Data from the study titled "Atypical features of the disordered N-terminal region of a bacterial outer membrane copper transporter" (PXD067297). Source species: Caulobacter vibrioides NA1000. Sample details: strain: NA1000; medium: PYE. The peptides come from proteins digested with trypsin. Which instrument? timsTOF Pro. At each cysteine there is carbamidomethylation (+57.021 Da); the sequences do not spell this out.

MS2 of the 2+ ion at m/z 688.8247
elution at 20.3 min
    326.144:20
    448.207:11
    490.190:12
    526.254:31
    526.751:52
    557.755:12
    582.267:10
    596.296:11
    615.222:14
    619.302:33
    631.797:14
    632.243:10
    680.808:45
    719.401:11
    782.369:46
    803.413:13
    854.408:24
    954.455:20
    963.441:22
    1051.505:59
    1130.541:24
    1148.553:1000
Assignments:
y5 619.302
y6 782.369
y8 954.455
y9 1051.505
y9^2 526.254
y10 1148.553
y11^2 631.797
b3 326.144
y10-H2O 1130.541
Matches:
1) NNPPTAYDETVR | near certain
Molecular formula: C58H89N17O22 | Monoisotopic mass: 1375.6368 Da | Precursor mass error: -1.4 ppm | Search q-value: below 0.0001 | Protein's organism: Caulobacter vibrioides | Peptide ends: one end was not made by the enzyme | Residues whose order the peaks leave open: T5-A6, D8-R12